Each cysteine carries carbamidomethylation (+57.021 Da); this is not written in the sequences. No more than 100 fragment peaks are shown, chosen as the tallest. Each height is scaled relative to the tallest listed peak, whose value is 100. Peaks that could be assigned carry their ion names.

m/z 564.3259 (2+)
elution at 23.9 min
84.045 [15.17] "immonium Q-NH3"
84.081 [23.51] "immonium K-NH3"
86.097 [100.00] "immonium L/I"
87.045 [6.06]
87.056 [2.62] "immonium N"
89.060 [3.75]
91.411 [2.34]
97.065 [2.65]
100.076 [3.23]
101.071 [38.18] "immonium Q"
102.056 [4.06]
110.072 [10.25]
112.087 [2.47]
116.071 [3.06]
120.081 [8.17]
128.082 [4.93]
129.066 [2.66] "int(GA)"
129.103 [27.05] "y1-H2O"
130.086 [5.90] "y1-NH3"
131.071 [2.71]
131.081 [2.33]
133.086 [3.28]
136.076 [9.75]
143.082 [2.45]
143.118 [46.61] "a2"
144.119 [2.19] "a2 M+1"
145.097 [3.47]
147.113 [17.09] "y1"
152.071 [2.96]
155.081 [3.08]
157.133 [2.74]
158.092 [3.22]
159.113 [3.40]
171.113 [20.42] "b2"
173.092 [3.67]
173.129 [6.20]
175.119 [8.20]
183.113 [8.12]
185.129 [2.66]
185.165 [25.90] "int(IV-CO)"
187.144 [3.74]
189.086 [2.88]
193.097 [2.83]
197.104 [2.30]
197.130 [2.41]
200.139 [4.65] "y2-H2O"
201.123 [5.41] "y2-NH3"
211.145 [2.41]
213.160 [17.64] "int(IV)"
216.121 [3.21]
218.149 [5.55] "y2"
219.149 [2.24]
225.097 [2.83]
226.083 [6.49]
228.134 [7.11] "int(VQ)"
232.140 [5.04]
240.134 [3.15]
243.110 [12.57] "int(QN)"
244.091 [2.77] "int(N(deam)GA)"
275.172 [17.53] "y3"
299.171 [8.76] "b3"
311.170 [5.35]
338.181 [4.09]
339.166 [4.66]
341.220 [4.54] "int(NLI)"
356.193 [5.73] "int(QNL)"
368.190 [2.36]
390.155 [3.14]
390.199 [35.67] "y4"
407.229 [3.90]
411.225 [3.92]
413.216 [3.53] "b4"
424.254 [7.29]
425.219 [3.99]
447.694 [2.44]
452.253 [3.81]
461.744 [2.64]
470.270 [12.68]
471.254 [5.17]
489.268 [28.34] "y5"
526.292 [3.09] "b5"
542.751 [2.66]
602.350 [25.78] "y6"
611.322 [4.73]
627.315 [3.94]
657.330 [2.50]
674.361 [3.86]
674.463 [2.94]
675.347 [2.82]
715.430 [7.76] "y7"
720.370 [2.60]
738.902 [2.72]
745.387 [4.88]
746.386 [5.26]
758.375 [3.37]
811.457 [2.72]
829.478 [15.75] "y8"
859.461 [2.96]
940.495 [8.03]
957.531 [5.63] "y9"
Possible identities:
1. AVQNLIVN(deam)GAK 0.99
Modifications: deamidation on N8; Elemental formula: C49H86N14O16; Matched intensity: 66%; Bond coverage: 9 of 10; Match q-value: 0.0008; Protein: Glycosyl hydrolase-like 10 domain-containing protein (ANACAC_03512, B0MIQ7); Protein positions: 211-221; Taxon: Anaerostipes caccae; Measured neutral mass: 1126.637 Da; Order taken from the database: A1-V2

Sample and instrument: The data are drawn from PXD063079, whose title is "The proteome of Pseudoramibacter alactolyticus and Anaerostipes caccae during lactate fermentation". Species listed for the study: Anaerostipes caccae and Pseudoramibacter alactolyticus. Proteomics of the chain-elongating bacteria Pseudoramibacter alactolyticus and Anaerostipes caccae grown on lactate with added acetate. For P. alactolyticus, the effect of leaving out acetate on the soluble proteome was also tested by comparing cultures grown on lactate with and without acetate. Sample conditions: material: cells; time: mid-exponential phase. Enzyme used for proteolysis: trypsin. Mass spectrometer: Q Exactive. Fragmentation method: HCD.